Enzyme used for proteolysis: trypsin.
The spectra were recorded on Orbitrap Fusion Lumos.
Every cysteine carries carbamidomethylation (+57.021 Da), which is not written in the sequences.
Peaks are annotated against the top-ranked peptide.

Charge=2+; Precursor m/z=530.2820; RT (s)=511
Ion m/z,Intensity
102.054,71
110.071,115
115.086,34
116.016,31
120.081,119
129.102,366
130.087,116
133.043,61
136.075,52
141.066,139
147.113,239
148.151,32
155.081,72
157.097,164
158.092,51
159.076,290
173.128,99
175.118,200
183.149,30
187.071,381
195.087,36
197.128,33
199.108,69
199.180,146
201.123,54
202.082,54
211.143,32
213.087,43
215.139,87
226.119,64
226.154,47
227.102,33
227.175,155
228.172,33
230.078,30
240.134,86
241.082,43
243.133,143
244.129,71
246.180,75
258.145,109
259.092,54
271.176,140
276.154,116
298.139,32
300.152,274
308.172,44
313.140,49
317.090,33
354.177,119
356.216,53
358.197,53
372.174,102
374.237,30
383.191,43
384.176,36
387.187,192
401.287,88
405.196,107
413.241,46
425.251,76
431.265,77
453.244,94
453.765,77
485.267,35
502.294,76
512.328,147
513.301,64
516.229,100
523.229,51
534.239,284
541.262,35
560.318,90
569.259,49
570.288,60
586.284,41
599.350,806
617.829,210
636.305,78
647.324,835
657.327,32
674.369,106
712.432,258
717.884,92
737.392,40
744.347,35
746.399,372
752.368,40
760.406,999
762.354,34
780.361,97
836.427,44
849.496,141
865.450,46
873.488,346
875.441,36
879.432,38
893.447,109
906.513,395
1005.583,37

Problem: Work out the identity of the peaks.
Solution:
102.054	Imm-E
129.102	y1-H2O+
130.087	y1-NH3+
147.113	y1+
159.076	a2+
187.071	b2+
258.145	y2-H2O+
276.154	y2+
300.152	b3+
356.216	int EIL
372.174	int LEE
387.187	y3-H2O+
405.196	y3+
413.241	b4+
516.229	y4-H2O+
534.239	y4+
647.324	y5+
760.406	y6+
873.488	y7+

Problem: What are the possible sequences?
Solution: GEILLEEEK
Estimated confidence: almost certain, 99%
Also possible: none in contention